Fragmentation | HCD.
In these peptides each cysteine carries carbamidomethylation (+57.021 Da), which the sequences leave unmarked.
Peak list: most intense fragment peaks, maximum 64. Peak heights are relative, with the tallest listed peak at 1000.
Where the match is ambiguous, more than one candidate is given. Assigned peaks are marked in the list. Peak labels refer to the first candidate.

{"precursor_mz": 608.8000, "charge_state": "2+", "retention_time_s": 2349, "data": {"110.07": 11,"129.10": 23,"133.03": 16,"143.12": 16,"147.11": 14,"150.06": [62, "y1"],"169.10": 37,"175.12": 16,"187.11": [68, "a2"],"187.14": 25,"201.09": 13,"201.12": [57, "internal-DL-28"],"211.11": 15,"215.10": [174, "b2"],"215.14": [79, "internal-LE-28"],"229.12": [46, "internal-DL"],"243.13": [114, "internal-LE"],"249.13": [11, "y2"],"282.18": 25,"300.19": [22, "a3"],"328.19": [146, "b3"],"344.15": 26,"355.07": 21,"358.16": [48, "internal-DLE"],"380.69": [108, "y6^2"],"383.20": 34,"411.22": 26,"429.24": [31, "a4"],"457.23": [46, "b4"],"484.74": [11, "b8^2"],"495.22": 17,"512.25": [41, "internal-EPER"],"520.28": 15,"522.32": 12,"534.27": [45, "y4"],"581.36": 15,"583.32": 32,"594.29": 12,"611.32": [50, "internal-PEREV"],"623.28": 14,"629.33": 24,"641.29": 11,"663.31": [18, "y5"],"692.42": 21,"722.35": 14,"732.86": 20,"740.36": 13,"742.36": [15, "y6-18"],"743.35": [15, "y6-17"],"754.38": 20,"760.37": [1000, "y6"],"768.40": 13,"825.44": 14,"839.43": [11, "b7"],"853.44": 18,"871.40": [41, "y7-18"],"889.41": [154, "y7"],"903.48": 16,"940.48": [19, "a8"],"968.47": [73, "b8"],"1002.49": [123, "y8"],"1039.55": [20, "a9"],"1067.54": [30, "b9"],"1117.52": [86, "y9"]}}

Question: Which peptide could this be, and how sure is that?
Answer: VDLEPEREVM
How sure: 99%